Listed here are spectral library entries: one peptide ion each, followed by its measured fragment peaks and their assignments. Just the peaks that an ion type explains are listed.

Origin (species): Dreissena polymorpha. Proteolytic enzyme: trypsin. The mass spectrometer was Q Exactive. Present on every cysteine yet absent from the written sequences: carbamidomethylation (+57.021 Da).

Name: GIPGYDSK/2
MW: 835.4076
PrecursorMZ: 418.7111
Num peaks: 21
70.066 90 immonium P
84.081 30 immonium K-NH3
86.097 95 immonium L/I
127.087 6 int PG-CO
129.102 54 y1-H2O
130.086 13 y1-NH3
136.076 14 immonium Y
143.118 100 a2
147.112 21 y1
155.082 22 int PG
171.113 13 b2
216.136 8 y2-H2O
234.145 58 y2
318.145 11 int PGY
333.658 39 y6^2
349.173 8 y3
433.172 48 int PGYD
512.234 7 y4
520.203 4 int PGYDS
569.255 31 y5
666.312 20 y6
Reliability: confident